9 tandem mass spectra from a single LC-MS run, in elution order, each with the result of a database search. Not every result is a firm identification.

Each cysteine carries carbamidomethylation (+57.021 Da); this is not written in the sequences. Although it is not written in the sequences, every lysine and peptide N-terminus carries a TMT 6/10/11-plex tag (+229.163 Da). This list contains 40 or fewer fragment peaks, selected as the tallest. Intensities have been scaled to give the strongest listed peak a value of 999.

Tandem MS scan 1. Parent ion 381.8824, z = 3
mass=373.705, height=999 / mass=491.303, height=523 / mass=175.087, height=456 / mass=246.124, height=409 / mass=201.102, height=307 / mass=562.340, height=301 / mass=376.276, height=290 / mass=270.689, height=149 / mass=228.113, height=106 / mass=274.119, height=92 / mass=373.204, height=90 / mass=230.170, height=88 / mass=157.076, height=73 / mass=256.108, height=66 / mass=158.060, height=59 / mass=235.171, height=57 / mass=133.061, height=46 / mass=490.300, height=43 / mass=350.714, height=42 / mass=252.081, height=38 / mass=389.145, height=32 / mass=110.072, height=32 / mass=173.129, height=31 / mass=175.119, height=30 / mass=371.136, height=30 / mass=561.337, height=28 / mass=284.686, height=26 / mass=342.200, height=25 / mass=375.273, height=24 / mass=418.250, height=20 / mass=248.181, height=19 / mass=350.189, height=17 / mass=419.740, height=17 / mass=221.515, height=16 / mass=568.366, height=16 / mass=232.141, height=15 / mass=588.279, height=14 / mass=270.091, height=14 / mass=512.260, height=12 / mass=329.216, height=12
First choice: TSLTEAHR
P(correct): 90%
Also possible: none
Explained intensity: 4%
Bond coverage: 3 of 7
Precursor neutral mass: 1142.625 Da
Fragment assignments:
  110.072 Imm-H
  175.119 y(1)+
  230.170 intact tag
  418.250 b(2)+
  512.260 y(4)+

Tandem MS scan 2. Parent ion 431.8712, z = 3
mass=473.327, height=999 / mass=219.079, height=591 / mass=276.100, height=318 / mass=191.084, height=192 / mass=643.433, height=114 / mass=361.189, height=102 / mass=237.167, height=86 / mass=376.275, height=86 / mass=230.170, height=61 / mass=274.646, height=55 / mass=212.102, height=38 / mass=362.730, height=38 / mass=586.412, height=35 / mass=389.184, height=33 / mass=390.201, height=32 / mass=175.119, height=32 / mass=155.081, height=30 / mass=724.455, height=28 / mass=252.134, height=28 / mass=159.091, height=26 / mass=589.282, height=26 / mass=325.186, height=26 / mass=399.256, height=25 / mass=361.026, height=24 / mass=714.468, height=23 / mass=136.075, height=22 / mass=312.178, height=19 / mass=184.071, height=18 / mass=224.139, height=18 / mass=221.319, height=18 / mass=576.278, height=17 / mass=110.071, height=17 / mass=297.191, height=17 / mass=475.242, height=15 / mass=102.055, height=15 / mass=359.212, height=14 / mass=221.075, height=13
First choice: CWENYHR
P(correct): 90%
Also possible: none
Explained intensity: 9%
Bond coverage: 6 of 6
Precursor neutral mass: 1292.592 Da
Fragment assignments:
  102.055 Imm-E
  110.071 Imm-H
  136.075 Imm-Y
  159.091 Imm-W
  175.119 y(1)+
  230.170 intact tag
  312.178 y(2)+
  390.201 b(1)+
  475.242 y(3)+
  576.278 b(2)+
  589.282 y(4)+

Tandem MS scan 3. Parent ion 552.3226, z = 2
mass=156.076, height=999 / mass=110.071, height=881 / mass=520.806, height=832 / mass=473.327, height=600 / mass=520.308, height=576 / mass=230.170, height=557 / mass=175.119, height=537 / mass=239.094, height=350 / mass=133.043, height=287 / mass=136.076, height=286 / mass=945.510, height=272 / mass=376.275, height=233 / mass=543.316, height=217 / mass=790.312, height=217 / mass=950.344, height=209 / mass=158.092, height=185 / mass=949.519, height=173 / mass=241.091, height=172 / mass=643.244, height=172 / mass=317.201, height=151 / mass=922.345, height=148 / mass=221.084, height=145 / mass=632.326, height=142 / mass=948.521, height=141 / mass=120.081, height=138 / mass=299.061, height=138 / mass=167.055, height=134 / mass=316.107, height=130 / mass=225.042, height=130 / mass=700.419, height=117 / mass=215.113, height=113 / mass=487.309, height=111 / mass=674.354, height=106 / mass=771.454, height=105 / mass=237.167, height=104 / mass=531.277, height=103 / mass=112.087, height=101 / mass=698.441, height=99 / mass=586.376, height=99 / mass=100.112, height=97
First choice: SLGVNATGR
P(correct): 99%
Also possible: none
Explained intensity: 23%
Bond coverage: 7 of 8
Precursor neutral mass: 1102.631 Da
Fragment assignments:
  112.087 Imm-R-NH3
  158.092 y(1)-NH3+
  175.119 y(1)+
  215.113 y(2)-NH3+
  230.170 intact tag
  317.201 b(1)+
  487.309 b(3)+
  543.316 parent-H2O++
  586.376 b(4)+
  674.354 y(7)+
  700.419 b(5)+
  771.454 b(6)+

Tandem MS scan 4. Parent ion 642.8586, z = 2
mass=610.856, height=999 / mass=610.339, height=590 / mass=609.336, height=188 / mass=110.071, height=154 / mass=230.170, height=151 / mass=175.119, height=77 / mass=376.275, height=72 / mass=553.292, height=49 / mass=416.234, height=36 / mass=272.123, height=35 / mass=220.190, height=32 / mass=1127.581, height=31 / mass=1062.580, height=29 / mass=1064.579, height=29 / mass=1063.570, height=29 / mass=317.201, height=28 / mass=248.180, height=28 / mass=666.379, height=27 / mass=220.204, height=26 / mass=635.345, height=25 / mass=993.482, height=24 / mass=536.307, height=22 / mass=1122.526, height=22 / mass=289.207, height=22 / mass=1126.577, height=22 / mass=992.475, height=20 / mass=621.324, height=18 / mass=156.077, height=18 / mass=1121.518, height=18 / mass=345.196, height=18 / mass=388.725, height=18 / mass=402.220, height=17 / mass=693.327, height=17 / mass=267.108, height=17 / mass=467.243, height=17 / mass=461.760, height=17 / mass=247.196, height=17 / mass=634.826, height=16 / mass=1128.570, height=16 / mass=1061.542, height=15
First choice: SM[Oxidation]ATLCK
P(correct): 90%
Also possible: none
Explained intensity: 43%
Bond coverage: 3 of 6
Precursor neutral mass: 1283.703 Da
Fragment assignments:
  230.170 intact tag
  289.207 a(1)+
  317.201 b(1)+
  376.275 y(1)+
  536.307 y(2)+
  610.856 parent-CH4SO++

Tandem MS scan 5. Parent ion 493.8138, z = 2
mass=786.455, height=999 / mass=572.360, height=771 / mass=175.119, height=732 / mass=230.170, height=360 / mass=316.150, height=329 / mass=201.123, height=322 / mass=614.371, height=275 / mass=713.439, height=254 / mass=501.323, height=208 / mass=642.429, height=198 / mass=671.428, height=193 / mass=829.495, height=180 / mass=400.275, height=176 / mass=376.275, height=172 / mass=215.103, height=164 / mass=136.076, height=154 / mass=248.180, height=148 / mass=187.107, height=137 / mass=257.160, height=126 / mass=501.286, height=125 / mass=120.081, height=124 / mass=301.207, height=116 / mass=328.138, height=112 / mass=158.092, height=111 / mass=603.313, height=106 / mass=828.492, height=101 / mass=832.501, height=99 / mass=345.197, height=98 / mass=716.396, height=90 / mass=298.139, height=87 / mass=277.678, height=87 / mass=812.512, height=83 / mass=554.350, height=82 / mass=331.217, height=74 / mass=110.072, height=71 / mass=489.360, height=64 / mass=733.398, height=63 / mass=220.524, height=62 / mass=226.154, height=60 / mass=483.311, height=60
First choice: VLGDVVR
P(correct): 40%
Also possible: GDLVVVR (15%); something unlisted (45%)
Precursor neutral mass: 985.613 Da
Fragment assignments (first sequence):
  158.092 y(1)-NH3+
  175.119 y(1)+
  230.170 intact tag
  257.160 y(2)-NH3+
  614.371 b(4)+
  713.439 b(5)+
  812.512 b(6)+

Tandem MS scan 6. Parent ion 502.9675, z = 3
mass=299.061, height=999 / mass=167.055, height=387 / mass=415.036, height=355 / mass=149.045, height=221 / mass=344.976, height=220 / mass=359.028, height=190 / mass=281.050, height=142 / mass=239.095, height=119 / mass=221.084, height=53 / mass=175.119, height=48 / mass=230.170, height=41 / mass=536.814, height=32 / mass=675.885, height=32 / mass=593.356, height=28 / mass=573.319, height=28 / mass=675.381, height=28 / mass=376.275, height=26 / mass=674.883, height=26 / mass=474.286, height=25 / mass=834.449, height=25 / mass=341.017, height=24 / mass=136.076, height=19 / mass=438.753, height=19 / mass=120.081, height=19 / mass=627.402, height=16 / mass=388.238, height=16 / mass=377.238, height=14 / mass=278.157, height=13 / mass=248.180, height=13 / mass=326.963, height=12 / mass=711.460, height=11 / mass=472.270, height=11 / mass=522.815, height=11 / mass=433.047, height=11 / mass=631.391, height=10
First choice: CKEPVIFR
P(correct): 90%
Also possible: none
Explained intensity: 6%
Bond coverage: 4 of 7
Precursor neutral mass: 1505.881 Da
Fragment assignments:
  120.081 Imm-F
  175.119 y(1)+
  230.170 intact tag
  438.753 b(3)++
  536.814 b(5)++
  593.356 b(6)++
  631.391 y(5)+

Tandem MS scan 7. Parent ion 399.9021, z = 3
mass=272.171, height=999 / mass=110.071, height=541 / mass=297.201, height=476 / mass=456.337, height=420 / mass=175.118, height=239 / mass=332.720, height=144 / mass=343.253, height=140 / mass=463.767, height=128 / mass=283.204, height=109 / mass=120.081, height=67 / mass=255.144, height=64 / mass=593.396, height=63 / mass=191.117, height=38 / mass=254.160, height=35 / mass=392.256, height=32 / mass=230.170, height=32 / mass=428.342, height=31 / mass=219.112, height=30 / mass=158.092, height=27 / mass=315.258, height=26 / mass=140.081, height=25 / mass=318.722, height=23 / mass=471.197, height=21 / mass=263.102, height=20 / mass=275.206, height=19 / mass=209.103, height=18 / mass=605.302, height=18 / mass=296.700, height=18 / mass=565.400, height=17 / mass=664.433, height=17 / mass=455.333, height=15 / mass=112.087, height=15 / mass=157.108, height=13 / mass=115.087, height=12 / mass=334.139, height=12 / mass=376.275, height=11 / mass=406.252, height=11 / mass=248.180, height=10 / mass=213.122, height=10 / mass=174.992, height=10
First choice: LLHAFDPR
P(correct): 99%
Also possible: none
Explained intensity: 93%
Bond coverage: 7 of 7
Precursor neutral mass: 1196.684 Da
Fragment assignments:
  110.071 Imm-H
  112.087 Imm-R-NH3
  120.081 Imm-F
  157.108 y(1)-H2O+
  158.092 y(1)-NH3+
  175.118 y(1)+
  191.117 internal-AF-CO
  209.103 internal-HA
  219.112 internal-AF
  230.170 intact tag
  254.160 y(2)-H2O+
  255.144 y(2)-NH3+
  263.102 internal-FD
  272.171 y(2)+
  297.201 b(3)++
  315.258 a(1)+
  332.720 b(4)++
  334.139 internal-AFD
  343.253 b(1)+
  406.252 b(5)++
  428.342 a(2)+
  456.337 b(2)+
  463.767 b(6)++
  471.197 internal-HAFD
  565.400 a(3)+
  593.396 b(3)+
  605.302 y(5)+
  664.433 b(4)+

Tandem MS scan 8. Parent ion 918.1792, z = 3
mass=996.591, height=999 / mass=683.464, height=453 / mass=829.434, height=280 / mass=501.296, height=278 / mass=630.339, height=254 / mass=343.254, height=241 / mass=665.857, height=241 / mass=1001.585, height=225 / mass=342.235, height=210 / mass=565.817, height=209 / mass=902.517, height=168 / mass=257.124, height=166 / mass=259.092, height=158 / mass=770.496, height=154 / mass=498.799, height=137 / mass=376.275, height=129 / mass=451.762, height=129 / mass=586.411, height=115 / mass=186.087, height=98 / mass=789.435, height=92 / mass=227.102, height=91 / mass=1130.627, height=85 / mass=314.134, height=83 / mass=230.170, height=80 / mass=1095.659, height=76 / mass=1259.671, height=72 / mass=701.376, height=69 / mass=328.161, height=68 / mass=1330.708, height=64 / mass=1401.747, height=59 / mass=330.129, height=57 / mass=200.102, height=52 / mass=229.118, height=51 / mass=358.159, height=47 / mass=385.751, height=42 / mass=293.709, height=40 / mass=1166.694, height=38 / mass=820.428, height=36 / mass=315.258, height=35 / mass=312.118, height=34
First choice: IPYGELVEEAAGQAVPESPPLK
P(correct): 99%
Also possible: none
Explained intensity: 75%
Bond coverage: 15 of 21
Precursor neutral mass: 2751.516 Da
Fragment assignments:
  186.087 internal-GQ
  200.102 internal-QA
  227.102 internal-PE
  229.118 internal-VE
  230.170 intact tag
  257.124 internal-AGQ
  259.092 internal-EE
  293.709 y(3)++
  312.118 internal-EEA-H2O
  314.134 internal-PES
  315.258 a(1)+
  328.161 internal-AAGQ
  330.129 internal-EEA
  342.235 y(4)++
  343.254 b(1)+
  358.159 internal-VEE
  376.275 y(1)+
  385.751 y(5)++
  498.799 y(7)++
  586.411 y(3)+
  683.464 y(4)+
  770.496 y(5)+
  789.435 b(5)+
  902.517 b(6)+
  996.591 y(7)+
  1001.585 b(7)+
  1095.659 y(8)+
  1130.627 b(8)+
  1166.694 y(9)+
  1259.671 b(9)+
  1330.708 b(10)+
  1401.747 b(11)+

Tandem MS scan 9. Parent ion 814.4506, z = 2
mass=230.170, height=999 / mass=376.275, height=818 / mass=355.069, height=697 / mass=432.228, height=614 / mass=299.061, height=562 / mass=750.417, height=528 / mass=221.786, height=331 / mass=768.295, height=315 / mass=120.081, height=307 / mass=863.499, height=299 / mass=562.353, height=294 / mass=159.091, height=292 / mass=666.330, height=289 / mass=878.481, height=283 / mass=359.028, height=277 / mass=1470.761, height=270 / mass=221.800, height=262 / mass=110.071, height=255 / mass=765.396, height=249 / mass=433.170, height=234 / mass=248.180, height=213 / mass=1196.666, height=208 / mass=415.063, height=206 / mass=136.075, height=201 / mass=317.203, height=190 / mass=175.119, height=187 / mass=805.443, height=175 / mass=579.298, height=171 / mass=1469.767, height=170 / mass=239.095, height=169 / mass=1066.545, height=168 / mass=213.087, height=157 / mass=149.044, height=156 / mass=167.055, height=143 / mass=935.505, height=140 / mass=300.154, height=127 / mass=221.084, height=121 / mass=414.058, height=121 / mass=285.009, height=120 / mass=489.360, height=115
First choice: SDFSVIGMWK
P(correct): 99%
Also possible: none
Explained intensity: 53%
Bond coverage: 9 of 9
Precursor neutral mass: 1626.887 Da
Fragment assignments:
  120.081 Imm-F
  159.091 Imm-W
  230.170 intact tag
  317.203 b(1)+
  376.275 y(1)+
  432.228 b(2)+
  562.353 y(2)+
  579.298 b(3)+
  666.330 b(4)+
  750.417 y(4)+
  765.396 b(5)+
  805.443 parent-H2O++
  863.499 y(5)+
  878.481 b(6)+
  935.505 b(7)+
  1066.545 b(8)+
  1196.666 y(8)+

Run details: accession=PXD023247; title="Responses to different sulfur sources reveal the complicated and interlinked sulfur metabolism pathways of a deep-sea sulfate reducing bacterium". Sample species: Oceanidesulfovibrio marinus. A sulfate-reducing bacterium isolated from deep-sea cold seep sediment was grown in sulfate-reducing medium with different added sulfur sources (sulfate, thiosulfate, sulfite, sulfide) or incubated in situ at a cold seep versus the laboratory, and its proteome was compared by TMT-labelled quantitative proteomics. The runs are high-pH reverse-phase fractions of a pooled TMT-labelled peptide mixture. Digestion protease: trypsin. Data were collected with HCD fragmentation on Q Exactive Plus.